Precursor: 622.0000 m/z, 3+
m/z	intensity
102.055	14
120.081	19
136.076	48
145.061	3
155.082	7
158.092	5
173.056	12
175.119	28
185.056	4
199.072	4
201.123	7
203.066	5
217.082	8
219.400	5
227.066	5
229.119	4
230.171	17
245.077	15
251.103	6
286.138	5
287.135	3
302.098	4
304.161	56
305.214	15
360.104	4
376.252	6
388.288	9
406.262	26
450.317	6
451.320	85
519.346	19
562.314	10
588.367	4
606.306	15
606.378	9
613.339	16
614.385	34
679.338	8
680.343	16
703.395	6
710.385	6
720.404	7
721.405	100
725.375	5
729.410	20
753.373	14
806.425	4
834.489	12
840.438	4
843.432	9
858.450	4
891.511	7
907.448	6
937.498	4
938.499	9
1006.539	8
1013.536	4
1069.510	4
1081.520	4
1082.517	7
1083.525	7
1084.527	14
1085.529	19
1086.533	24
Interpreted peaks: y1 at 451.32 | y2 at 614.39 | y3 at 729.41 | y4 at 858.45 | b1 at 406.26 | b2 at 519.35 | b3 at 606.38 | b4 at 721.41 | b5 at 834.49 | b6 at 891.51 | b7 at 1006.54 | y4-H2O at 840.44 | b3-H2O at 588.37 | b4-H2O at 703.40 | int. GD-CO at 145.06 | int. GD at 173.06 | int. SD-H2O at 185.06 | int. IS at 201.12 | int. SD at 203.07 | int. DE-CO at 217.08 | int. DE-H2O at 227.07 | int. DL at 229.12 | int. DE at 245.08 | int. DLG at 286.14 | int. GDE at 302.10 | int. DED at 360.10 | immonium E at 102.06 | immonium Y at 136.08 | intact tag at 305.21
Suggested sequence: (+304.21)-TISDLGDEDYK(+304.21)
Chance of being right: 0.99
Mods: a TMTpro tag on the N-terminus and a TMTpro tag on K11; Chemical formula: C69[13C]14H132N14[15N]4O29; Theoretical neutral mass: 1862.9759 Da; Precursor mass error: +1.2 ppm; Share of listed intensity explained: 56%; Cleavages seen: 10 of 10; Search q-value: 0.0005; Protein match: glucose-6-phosphate 1-epimerase (At5g57330, A0A178UC08); Neutral mass: 1862.978 Da

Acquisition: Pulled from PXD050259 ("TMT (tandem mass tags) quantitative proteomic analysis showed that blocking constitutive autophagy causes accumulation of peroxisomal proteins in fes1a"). The biological material was derived from Arabidopsis thaliana. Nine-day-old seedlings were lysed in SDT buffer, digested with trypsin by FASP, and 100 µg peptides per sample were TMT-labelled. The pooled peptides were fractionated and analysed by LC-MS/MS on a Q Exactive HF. Experimental condition: material: seedlings; medium: MS solid medium. For digestion, trypsin was used. Instrument: Q Exactive HF (fragmentation by HCD).